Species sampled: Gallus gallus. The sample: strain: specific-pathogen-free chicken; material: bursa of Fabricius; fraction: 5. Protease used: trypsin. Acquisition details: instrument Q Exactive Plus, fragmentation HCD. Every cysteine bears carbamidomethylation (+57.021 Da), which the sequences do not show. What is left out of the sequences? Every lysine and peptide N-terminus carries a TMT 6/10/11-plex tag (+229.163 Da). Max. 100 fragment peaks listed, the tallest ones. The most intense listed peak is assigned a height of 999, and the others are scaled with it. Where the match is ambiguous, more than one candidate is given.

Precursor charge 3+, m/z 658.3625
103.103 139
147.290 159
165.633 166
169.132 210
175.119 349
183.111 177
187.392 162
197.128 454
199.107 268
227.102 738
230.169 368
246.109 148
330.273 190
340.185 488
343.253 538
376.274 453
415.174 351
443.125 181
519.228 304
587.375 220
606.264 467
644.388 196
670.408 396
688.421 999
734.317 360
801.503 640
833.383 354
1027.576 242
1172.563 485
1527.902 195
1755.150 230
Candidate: LPFTIPELVQSSPCR
Est. probability: 99%
Other candidates: none
Formula: C86[13C]4H146N21[15N]O25S | Theoretical neutral mass: 1972.0655 Da | Error: +0.1 ppm | Matched intensity: 69% | Cleavages seen: 9 of 14 | Protein: Serine/threonine-protein kinase/endoribonuclease IRE1 (ERN2, A0A8V0Z6T1) | Location: 101-115 | Organism: Gallus gallus | Measured neutral mass: 1972.066 Da | Residues the ladder does not order: P2-F3, P6-L8, S12-C14
Explained peaks: {"b4": 688.421, "internal PE": 227.102, "b5": 801.503, "b1": 343.253, "internal IPE": 340.185, "y10": 1172.563, "y5": 606.264, "b4-H2O": 670.408, "whole tag": 230.169, "y6": 734.317, "y7": 833.383, "y3-NH3": 415.174, "y1": 175.119, "y4": 519.228, "internal PE-CO": 199.107, "b3": 587.375}